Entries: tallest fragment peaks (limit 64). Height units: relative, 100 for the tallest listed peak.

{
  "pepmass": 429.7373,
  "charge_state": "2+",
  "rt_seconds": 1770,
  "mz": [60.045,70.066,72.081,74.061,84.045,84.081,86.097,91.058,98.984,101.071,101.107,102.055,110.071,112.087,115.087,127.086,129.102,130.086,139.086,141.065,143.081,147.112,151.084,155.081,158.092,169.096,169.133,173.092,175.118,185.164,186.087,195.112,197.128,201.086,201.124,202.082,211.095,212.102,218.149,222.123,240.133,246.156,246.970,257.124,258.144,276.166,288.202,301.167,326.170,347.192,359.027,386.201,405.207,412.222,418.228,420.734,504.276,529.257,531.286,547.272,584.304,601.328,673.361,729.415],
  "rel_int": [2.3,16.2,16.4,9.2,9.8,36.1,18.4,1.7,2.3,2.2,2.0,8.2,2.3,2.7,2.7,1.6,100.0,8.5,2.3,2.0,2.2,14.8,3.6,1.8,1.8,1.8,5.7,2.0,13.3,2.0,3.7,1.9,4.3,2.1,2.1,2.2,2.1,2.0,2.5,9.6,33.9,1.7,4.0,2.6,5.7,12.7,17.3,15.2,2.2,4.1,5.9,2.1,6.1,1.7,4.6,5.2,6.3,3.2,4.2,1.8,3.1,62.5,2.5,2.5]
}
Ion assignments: 175.118: y1 | 276.166: y2 | 405.207: y3 | 504.276: y4 | 601.328: y5 | 301.167: y5++ | 729.415: y6 | 258.144: b2 | 158.092: y1-NH3 | 584.304: y5-NH3 | 240.133: b2-H2O | 102.055: a1 | 420.734: prec-H2O++ | 326.170: PVE internal | 70.066: imm(P) | 72.081: imm(V) | 74.061: imm(T) | 84.045: imm(E-H2O) | 84.081: imm(K-NH3) | 101.107: imm(K) | 112.087: imm(R-NH3)
Candidate: EKPVETR (confidence 99%)
PTMs: none; Chemical formula: C36H63N11O13; Calculated mass: 857.4607 Da; Precursor error: -0.7 ppm; Observed mass: 857.460 Da; Order taken from the database: none

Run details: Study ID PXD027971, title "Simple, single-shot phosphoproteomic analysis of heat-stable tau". Species in the dataset: Macaca mulatta and Rattus norvegicus. The sample: material: dorsolateral prefrontal cortex; time: 28.6 years of age; age group: aged; extract: heat-stable fraction, total lysate (unenriched). Cleaved with trypsin. Instrument for these spectra: Q Exactive.